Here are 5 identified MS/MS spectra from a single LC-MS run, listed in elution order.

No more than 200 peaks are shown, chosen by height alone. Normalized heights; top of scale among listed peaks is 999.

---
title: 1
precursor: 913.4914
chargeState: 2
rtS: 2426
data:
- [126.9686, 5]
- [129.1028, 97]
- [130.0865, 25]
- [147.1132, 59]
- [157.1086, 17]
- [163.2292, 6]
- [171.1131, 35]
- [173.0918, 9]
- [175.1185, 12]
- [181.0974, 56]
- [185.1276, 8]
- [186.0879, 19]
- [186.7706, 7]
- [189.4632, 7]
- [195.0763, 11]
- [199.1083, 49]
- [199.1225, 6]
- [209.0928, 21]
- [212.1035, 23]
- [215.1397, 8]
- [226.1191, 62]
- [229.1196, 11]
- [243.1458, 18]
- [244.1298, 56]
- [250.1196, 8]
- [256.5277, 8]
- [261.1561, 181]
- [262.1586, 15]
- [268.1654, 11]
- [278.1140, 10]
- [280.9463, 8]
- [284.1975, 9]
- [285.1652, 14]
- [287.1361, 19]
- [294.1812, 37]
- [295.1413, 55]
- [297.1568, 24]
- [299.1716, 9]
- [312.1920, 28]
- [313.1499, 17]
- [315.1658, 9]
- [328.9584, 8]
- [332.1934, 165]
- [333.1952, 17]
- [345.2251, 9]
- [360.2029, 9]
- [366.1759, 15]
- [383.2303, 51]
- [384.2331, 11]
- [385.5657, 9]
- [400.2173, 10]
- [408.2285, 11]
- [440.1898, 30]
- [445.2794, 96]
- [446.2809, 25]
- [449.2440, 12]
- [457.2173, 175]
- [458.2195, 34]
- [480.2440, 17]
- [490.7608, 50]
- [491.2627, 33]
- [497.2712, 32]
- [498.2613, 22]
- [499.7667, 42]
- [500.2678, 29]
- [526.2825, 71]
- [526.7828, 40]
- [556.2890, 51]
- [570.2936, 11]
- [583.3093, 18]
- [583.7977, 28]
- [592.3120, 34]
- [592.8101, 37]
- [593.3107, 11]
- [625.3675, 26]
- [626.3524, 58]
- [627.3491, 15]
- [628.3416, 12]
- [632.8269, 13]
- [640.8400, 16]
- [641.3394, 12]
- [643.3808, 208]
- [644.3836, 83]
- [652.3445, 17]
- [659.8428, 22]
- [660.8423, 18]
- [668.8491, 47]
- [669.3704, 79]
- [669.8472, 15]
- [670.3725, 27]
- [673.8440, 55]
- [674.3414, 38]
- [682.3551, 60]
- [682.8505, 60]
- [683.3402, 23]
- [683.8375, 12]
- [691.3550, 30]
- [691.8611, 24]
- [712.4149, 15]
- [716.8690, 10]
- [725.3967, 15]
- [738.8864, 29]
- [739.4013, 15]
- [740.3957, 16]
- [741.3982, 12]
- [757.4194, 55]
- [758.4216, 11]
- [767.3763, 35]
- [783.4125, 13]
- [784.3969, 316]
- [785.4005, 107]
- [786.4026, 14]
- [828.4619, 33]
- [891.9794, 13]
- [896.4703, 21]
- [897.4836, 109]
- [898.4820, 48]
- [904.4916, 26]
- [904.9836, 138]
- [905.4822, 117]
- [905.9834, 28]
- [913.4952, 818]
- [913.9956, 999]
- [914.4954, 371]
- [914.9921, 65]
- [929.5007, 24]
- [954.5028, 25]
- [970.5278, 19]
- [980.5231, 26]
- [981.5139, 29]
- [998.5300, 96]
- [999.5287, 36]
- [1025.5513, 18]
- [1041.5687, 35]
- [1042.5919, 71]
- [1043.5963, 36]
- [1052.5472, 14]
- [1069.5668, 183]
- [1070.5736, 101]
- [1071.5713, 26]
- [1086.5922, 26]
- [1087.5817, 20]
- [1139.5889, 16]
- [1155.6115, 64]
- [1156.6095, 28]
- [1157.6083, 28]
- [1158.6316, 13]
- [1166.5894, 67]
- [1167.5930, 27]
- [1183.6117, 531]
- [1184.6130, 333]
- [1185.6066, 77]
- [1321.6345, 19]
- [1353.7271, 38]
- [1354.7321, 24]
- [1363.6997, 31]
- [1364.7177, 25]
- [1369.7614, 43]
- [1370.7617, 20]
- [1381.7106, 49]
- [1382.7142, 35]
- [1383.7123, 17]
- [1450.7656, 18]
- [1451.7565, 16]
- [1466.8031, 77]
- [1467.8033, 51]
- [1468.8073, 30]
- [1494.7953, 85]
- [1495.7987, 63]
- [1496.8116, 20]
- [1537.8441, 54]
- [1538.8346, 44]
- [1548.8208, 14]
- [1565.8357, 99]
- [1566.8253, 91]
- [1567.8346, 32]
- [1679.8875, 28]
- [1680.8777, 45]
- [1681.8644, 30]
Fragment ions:
147.1132	y1
261.1561	y2
332.1934	y3
445.2794	y4
643.3808	y6
757.4194	y7
828.4619	y8
929.5007	y9
1042.5919	y10
1369.7614	y13
285.1652	b2
457.2173	b4
556.2890	b5
669.3704	b6
784.3969	b7
897.4836	b8
449.2440	b8^2+
998.5300	b9
499.7667	b9^2+
1069.5668	b10
1183.6117	b11
592.3120	b11^2+
640.8400	b12^2+
1381.7106	b13
691.3550	b13^2+
1494.7953	b14
1565.8357	b15
783.4125	b15^2+
1679.8875	b16
129.1028	y1-H2O
130.0865	y1-NH3
243.1458	y2-H2O
244.1298	y2-NH3
315.1658	y3-NH3
625.3675	y6-H2O
626.3524	y6-NH3
739.4013	y7-H2O
740.3957	y7-NH3
1025.5513	y10-NH3
1466.8031	y14-H2O
440.1898	b4-NH3
652.3445	b6-NH3
767.3763	b7-NH3
980.5231	b9-H2O
981.5139	b9-NH3
490.7608	b9-H2O^2+
1052.5472	b10-NH3
526.2825	b10-H2O^2+
1166.5894	b11-NH3
583.3093	b11-H2O^2+
583.7977	b11-NH3^2+
1363.6997	b13-H2O
682.3551	b13-H2O^2+
738.8864	b14-H2O^2+
1548.8208	b15-NH3
970.5278	a9
1041.5687	a10
1155.6115	a11
1537.8441	a15
904.4916	prec-H2O^2+
904.9836	prec-NH3^2+
913.4952	prec^2+
171.1131	internal PT-CO
173.0918	internal TA
181.0974	internal PT-H2O
185.1276	internal LA
186.0879	internal QG
199.1083	internal PT
212.1035	internal NP
215.1397	internal LT
229.1196	internal LD
287.1361	internal TAN
294.1812	internal PTL-H2O
295.1413	internal NPT-H2O
299.1716	internal LAN
312.1920	internal PTL
313.1499	internal NPT
383.2303	internal PTLA
400.2173	internal LTAN
497.2712	internal PTLAN
262.1586	y2 isotope
333.1952	y3 isotope
384.2331	internal PTLA isotope
446.2809	y4 isotope
458.2195	b4 isotope
491.2627	b9-H2O^2+ isotope
500.2678	b9^2+ isotope
526.7828	b10-H2O^2+ isotope
592.8101	b11^2+ isotope
593.3107	b11^2+ 2nd isotope
641.3394	b12^2+ isotope
644.3836	y6 isotope
670.3725	b6 isotope
682.8505	b13-H2O^2+ isotope
691.8611	b13^2+ isotope
741.3982	y7-NH3 isotope
758.4216	y7 isotope
785.4005	b7 isotope
786.4026	b7 2nd isotope
898.4820	b8 isotope
905.4822	prec-NH3^2+ isotope
905.9834	prec-NH3^2+ 2nd isotope
913.9956	prec^2+ isotope
914.4954	prec^2+ 2nd isotope
914.9921	prec^2+ 3rd isotope
999.5287	b9 isotope
1043.5963	y10 isotope
1070.5736	b10 isotope
1071.5713	b10 2nd isotope
1156.6095	a11 isotope
1157.6083	a11 2nd isotope
1167.5930	b11-NH3 isotope
1184.6130	b11 isotope
1185.6066	b11 2nd isotope
1370.7617	y13 isotope
1382.7142	b13 isotope
1383.7123	b13 2nd isotope
1467.8033	y14-H2O isotope
1468.8073	y14-H2O 2nd isotope
1495.7987	b14 isotope
1496.8116	b14 2nd isotope
1538.8346	a15 isotope
1680.8777	b16 isotope
Proposed peptide: RQGDVLDLTANPTLANK (prob. 0.99)

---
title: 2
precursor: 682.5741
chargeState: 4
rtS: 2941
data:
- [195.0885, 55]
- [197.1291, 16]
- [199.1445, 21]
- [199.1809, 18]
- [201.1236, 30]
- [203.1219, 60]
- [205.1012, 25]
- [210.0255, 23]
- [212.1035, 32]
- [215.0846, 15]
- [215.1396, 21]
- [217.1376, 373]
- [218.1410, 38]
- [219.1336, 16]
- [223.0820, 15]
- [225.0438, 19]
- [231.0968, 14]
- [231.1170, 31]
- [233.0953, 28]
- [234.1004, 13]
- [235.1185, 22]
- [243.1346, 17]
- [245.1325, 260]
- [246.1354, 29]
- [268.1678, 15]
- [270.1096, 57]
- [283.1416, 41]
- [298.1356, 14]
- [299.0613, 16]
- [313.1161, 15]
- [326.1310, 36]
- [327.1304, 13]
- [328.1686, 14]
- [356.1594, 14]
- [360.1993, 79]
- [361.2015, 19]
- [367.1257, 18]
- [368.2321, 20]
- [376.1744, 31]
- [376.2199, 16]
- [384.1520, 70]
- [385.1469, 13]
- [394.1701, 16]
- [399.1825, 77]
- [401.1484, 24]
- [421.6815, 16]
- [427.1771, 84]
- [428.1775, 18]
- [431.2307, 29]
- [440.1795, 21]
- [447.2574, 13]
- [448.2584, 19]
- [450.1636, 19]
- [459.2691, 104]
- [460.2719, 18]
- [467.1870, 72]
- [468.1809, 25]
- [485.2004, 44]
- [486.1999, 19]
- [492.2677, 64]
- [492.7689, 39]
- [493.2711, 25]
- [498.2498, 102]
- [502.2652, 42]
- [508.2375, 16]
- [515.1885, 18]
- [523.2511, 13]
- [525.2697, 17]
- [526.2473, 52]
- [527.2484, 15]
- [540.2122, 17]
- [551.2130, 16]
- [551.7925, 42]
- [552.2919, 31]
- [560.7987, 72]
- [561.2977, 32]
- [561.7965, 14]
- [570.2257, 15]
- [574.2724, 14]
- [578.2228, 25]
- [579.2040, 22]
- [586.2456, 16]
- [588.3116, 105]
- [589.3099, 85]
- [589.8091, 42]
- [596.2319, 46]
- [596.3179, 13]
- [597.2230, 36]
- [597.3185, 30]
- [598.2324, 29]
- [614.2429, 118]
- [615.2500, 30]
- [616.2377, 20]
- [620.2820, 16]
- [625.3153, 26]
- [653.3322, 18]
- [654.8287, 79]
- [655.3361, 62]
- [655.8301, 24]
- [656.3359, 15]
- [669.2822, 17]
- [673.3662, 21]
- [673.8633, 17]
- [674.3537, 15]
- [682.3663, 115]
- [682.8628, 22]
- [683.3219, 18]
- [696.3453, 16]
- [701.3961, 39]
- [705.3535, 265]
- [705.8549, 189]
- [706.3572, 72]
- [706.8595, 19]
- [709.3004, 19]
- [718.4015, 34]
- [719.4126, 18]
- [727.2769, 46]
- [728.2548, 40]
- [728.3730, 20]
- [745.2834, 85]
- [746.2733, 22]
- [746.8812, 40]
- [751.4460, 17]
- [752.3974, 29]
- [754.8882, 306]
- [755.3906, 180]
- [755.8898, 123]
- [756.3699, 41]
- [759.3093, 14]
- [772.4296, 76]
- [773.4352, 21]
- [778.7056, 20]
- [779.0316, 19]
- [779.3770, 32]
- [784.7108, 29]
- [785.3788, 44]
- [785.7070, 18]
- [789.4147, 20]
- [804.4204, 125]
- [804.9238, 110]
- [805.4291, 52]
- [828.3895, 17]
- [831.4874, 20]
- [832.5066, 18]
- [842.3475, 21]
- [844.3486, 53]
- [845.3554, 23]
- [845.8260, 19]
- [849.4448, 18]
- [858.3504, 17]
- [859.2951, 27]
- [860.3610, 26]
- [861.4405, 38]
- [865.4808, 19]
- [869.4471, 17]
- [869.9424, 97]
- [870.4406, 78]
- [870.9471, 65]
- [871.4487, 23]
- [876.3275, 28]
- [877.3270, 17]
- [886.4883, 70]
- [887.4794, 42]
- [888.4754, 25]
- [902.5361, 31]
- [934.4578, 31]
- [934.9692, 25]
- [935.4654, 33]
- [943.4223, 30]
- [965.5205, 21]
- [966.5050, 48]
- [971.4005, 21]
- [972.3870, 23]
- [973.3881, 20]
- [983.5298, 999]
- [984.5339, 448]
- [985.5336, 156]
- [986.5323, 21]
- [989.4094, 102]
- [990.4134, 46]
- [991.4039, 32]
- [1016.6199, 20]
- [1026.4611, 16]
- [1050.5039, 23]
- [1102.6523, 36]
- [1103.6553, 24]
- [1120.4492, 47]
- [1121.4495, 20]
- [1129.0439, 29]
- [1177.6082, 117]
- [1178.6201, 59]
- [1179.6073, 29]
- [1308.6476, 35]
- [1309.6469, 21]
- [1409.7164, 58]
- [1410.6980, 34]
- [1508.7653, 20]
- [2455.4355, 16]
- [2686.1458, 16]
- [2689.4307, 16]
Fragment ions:
360.1993	y3
459.2691	y4
588.3116	y5
701.3961	y6
772.4296	y7
983.5298	y9
492.2677	y9^2+
560.7987	y10^2+
1177.6082	y11
1308.6476	y12
654.8287	y12^2+
705.3535	y13^2+
1508.7653	y14
754.8882	y14^2+
804.4204	y15^2+
869.9424	y16^2+
934.4578	y17^2+
784.7108	y22^3+
828.3895	y23^3+
245.1325	b2
376.1744	b3
860.3610	b8
989.4094	b9
1120.4492	b10
869.4471	y8-NH3
965.5205	y9-H2O
966.5050	y9-NH3
551.7925	y10-H2O^2+
696.3453	y13-H2O^2+
842.3475	b8-H2O
971.4005	b9-H2O
972.3870	b9-NH3
217.1376	a2
195.0885	internal GH
199.1445	internal VV
201.1236	internal VT
203.1219	internal MV-CO
205.1012	internal TM-CO
212.1035	internal PN
215.0846	internal TM-H2O
215.1396	internal IE-CO
231.0968	internal TE
231.1170	internal MV
233.0953	internal TM
235.1185	internal HP
243.1346	internal IE
270.1096	internal PGD
283.1416	internal PNA
326.1310	internal MGH
384.1520	internal PGDN
401.1484	internal MPGD
427.1771	internal TMGH
431.2307	internal MVVT
485.2004	internal PGDNT
525.2697	internal PNAIE
614.2429	internal PGDNTE
218.1410	a2 isotope
246.1354	b2 isotope
361.2015	y3 isotope
428.1775	internal TMGH isotope
460.2719	y4 isotope
486.1999	internal PGDNT isotope
492.7689	y9^2+ isotope
493.2711	y9^2+ 2nd isotope
552.2919	y10-H2O^2+ isotope
561.2977	y10^2+ isotope
561.7965	y10^2+ 2nd isotope
615.2500	internal PGDNTE isotope
655.3361	y12^2+ isotope
705.8549	y13^2+ isotope
706.3572	y13^2+ 2nd isotope
706.8595	y13^2+ 3rd isotope
755.3906	y14^2+ isotope
755.8898	y14^2+ 2nd isotope
773.4352	y7 isotope
804.9238	y15^2+ isotope
805.4291	y15^2+ 2nd isotope
870.4406	y16^2+ isotope
870.9471	y16^2+ 2nd isotope
871.4487	y16^2+ 3rd isotope
973.3881	b9-NH3 isotope
984.5339	y9 isotope
985.5336	y9 2nd isotope
986.5323	y9 3rd isotope
990.4134	b9 isotope
1121.4495	b10 isotope
1178.6201	y11 isotope
1309.6469	y12 isotope
Proposed peptide: MIMPGDNTEMVVTMGHPNAIEVGQR (prob. 0.99)

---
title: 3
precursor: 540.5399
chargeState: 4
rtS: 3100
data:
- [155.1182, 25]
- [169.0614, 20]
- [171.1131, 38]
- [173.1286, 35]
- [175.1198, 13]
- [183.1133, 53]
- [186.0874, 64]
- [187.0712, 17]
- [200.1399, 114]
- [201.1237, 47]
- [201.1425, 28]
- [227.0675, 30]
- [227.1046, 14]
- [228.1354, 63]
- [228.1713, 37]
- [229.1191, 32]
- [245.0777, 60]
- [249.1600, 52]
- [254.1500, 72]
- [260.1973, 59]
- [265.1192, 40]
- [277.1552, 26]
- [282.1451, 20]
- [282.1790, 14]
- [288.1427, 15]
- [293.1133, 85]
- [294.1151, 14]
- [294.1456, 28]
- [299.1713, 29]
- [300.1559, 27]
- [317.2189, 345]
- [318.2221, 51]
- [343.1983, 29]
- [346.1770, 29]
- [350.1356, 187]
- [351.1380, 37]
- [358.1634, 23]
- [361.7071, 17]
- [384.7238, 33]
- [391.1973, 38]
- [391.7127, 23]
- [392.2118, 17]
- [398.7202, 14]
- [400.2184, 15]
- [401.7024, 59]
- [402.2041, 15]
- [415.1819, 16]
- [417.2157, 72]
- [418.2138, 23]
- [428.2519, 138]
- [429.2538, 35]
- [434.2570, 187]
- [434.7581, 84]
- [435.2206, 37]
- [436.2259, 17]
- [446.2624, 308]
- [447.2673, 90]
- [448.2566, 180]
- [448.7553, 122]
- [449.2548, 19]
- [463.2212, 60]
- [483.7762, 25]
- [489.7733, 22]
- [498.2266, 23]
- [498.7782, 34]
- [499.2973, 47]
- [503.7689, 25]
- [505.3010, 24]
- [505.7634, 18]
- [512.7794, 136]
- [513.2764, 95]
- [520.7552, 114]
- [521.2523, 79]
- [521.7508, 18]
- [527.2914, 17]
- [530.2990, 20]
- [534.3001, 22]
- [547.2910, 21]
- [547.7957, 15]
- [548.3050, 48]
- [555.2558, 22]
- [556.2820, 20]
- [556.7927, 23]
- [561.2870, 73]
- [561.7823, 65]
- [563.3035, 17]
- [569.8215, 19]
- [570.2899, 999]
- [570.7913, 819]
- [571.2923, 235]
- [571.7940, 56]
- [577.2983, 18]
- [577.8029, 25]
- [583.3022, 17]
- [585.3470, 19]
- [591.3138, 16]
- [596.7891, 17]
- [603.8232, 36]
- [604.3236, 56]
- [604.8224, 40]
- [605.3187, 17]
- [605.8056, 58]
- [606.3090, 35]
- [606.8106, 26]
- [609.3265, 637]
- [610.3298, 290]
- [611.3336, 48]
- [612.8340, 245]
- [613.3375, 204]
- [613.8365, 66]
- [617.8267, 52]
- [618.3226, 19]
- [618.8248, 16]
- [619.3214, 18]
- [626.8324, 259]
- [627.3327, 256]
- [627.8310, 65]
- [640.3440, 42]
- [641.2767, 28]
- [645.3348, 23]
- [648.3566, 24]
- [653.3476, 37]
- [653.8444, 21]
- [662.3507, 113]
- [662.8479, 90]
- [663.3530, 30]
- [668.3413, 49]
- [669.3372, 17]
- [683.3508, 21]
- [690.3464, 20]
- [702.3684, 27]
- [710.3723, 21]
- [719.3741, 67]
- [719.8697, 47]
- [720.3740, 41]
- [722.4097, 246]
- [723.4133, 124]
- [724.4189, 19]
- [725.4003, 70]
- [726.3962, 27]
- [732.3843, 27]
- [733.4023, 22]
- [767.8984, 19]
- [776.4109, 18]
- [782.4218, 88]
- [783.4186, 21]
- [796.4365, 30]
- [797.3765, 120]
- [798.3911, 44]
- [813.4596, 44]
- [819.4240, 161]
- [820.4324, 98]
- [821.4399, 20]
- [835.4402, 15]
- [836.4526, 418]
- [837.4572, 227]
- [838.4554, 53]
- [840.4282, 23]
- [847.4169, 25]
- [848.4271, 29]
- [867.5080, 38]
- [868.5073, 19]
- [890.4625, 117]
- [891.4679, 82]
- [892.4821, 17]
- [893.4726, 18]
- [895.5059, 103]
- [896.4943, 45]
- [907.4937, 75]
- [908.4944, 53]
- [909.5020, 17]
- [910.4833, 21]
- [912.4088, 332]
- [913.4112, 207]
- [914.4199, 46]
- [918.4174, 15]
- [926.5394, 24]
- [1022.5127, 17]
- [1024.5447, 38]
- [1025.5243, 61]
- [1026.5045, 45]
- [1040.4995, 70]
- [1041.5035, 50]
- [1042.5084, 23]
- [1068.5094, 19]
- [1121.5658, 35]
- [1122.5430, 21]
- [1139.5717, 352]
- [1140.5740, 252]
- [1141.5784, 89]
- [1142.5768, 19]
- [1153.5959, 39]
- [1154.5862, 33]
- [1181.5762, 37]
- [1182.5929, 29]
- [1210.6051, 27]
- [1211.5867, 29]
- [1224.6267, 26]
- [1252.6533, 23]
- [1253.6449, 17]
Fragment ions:
260.1973	y2
317.2189	y3
446.2624	y4
609.3265	y5
722.4097	y6
361.7071	y6^2+
836.4526	y7
907.4937	y8
228.1713	b2
343.1983	b3
499.2973	b4
725.4003	b6
782.4218	b7
391.7127	b7^2+
895.5059	b8
448.2566	b8^2+
299.1713	b8^3+
1024.5447	b9
512.7794	b9^2+
1139.5717	b10
570.2899	b10^2+
1252.6533	b11
626.8324	b11^2+
662.3507	b12^2+
719.3741	b13^2+
428.2519	y4-H2O
591.3138	y5-H2O
819.4240	y7-NH3
890.4625	y8-NH3
503.7689	b9-H2O^2+
1121.5658	b10-H2O
1122.5430	b10-NH3
561.2870	b10-H2O^2+
617.8267	b11-H2O^2+
653.3476	b12-H2O^2+
710.3723	b13-H2O^2+
867.5080	a8
169.0614	internal EG-H2O
171.1131	internal GI
186.0874	internal AN
187.0712	internal EG
200.1399	internal NL-CO
201.1237	internal DL-CO
227.0675	internal ED-H2O
227.1046	internal PE
228.1354	internal NL
229.1191	internal DL
245.0777	internal ED
249.1600	internal LY-CO
265.1192	internal YE-CO
277.1552	internal LY
282.1451	internal EGI-H2O
293.1133	internal YE
300.1559	internal EGI
350.1356	internal YEG
358.1634	internal IED
391.1973	internal NLY
415.1819	internal GIED
463.2212	internal LYEG
641.2767	internal PEGIED
201.1425	internal NL-CO isotope
294.1151	internal YE isotope
318.2221	y3 isotope
351.1380	internal YEG isotope
392.2118	b7^2+ isotope
429.2538	y4-H2O isotope
447.2673	y4 isotope
448.7553	b8^2+ isotope
449.2548	b8^2+ 2nd isotope
513.2764	b9^2+ isotope
570.7913	b10^2+ isotope
571.2923	b10^2+ 2nd isotope
571.7940	b10^2+ 3rd isotope
610.3298	y5 isotope
611.3336	y5 2nd isotope
618.3226	b11-H2O^2+ isotope
618.8248	b11-H2O^2+ 2nd isotope
619.3214	b11-H2O^2+ 3rd isotope
627.3327	b11^2+ isotope
627.8310	b11^2+ 2nd isotope
653.8444	b12-H2O^2+ isotope
662.8479	b12^2+ isotope
663.3530	b12^2+ 2nd isotope
719.8697	b13^2+ isotope
720.3740	b13^2+ 2nd isotope
723.4133	y6 isotope
724.4189	y6 2nd isotope
783.4186	b7 isotope
820.4324	y7-NH3 isotope
821.4399	y7-NH3 2nd isotope
837.4572	y7 isotope
838.4554	y7 2nd isotope
868.5073	a8 isotope
891.4679	y8-NH3 isotope
908.4944	y8 isotope
909.5020	y8 2nd isotope
1140.5740	b10 isotope
1141.5784	b10 2nd isotope
1142.5768	b10 3rd isotope
Proposed peptide: VKDRPEGIEDLANLYEGLK (prob. 0.99)

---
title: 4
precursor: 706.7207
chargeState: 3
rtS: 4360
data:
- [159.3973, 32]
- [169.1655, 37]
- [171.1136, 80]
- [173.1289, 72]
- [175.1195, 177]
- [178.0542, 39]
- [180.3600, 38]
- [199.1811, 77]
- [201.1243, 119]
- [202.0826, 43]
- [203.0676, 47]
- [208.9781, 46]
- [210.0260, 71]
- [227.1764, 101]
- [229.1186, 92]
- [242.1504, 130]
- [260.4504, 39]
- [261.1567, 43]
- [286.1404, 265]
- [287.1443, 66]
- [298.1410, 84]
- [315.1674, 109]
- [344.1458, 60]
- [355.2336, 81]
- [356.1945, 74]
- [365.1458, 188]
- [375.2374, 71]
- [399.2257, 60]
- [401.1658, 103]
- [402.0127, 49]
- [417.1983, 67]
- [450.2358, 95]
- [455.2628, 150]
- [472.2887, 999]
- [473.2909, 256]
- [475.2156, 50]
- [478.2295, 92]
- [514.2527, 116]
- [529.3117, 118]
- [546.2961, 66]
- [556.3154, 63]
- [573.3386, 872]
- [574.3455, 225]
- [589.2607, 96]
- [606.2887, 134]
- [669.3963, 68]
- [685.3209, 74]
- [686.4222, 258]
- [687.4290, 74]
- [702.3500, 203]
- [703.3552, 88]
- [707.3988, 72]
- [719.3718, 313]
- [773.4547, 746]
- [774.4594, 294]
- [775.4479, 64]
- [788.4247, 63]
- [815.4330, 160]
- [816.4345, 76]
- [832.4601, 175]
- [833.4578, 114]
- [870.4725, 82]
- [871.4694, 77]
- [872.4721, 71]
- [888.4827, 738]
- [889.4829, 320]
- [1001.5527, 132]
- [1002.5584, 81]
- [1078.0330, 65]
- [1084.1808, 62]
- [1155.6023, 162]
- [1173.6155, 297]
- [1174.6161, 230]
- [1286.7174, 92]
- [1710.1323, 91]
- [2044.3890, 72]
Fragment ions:
175.1195	y1
375.2374	y3
472.2887	y4
573.3386	y5
686.4222	y6
773.4547	y7
888.4827	y8
1173.6155	y11
365.1458	b3
478.2295	b4
606.2887	b5
719.3718	b6
832.4601	b7
455.2628	y4-NH3
556.3154	y5-NH3
669.3963	y6-NH3
870.4725	y8-H2O
1155.6023	y11-H2O
589.2607	b5-NH3
702.3500	b6-NH3
815.4330	b7-NH3
450.2358	a4
171.1136	internal IG
173.1289	internal SL-CO
199.1811	internal LI-CO
201.1243	internal SL
202.0826	internal SN
203.0676	internal DS
227.1764	internal LI
229.1186	internal DL
242.1504	internal LQ
286.1404	internal IGD
315.1674	internal SNL
344.1458	internal DLD
355.2336	internal LQL
356.1945	internal NLQ
399.2257	internal IIGD
401.1658	internal GDLD
417.1983	internal DSLT
287.1443	internal IGD isotope
473.2909	y4 isotope
574.3455	y5 isotope
687.4290	y6 isotope
703.3552	b6-NH3 isotope
774.4594	y7 isotope
816.4345	b7-NH3 isotope
833.4578	b7 isotope
871.4694	y8-H2O isotope
872.4721	y8-H2O 2nd isotope
889.4829	y8 isotope
1174.6161	y11 isotope
Proposed peptide: YSNLQLIIGDLDSLTPTVR (prob. 0.99)

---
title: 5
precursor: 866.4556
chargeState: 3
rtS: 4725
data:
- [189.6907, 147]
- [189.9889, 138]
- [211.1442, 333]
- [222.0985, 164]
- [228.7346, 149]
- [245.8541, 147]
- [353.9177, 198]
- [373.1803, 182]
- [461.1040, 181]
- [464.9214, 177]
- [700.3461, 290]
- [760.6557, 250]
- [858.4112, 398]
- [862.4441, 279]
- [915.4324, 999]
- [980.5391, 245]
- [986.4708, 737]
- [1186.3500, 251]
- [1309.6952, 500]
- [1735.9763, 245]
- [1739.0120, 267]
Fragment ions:
700.3461	y6
858.4112	y8
915.4324	y9
986.4708	y10
1309.6952	y13
862.4441	b8
211.1442	internal PL
Proposed peptide: MFGLSQVVPVVMPLIAGSAGYAAYR (prob. 0.90)

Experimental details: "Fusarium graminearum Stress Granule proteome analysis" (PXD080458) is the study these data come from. Source organism: Fusarium graminearum. Sample conditions: extract: stress granule-enriched fraction. The protease here was trypsin. Spectrometer: Q Exactive.